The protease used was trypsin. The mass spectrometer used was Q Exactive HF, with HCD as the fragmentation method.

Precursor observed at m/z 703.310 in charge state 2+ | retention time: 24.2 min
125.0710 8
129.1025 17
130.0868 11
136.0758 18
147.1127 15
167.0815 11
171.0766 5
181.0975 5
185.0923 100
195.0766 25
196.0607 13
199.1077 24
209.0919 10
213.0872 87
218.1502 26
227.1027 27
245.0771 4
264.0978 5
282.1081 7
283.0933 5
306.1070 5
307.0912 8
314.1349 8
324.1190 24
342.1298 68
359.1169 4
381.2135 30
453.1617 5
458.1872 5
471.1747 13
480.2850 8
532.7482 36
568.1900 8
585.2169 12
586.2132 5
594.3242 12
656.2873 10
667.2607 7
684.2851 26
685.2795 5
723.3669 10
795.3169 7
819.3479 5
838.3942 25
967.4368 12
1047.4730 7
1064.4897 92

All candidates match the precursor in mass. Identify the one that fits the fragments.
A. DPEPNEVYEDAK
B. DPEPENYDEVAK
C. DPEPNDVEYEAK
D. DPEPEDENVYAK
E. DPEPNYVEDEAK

The answer is D, DPEPEDENVYAK. How many b and y ions match? 7 for A, 8 for B, 7 for C, 12 for D and 7 for E.

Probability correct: 0.99
Annotation: 129.1025 [y1-H2O] | 130.0868 [y1-NH3] | 136.0758 [imm Y] | 147.1127 [y1] | 185.0923 [a2] | 195.0766 [b2-H2O] | 199.1077 [int. PE-CO] | 209.0919 [int. PE-H2O] | 213.0872 [b2] | 218.1502 [y2] | 227.1027 [int. PE] | 245.0771 [int. ED] | 314.1349 [a3] | 324.1190 [b3-H2O] | 342.1298 [b3] | 359.1169 [int. DEN] | 381.2135 [y3] | 458.1872 [int. DENV] | 471.1747 [int. EPED] | 480.2850 [y4] | 532.7482 [y9²⁺] | 585.2169 [int. PEDEN] | 594.3242 [y5] | 684.2851 [int. PEDENV] | 723.3669 [y6] | 838.3942 [y7] | 967.4368 [y8] | 1064.4897 [y9]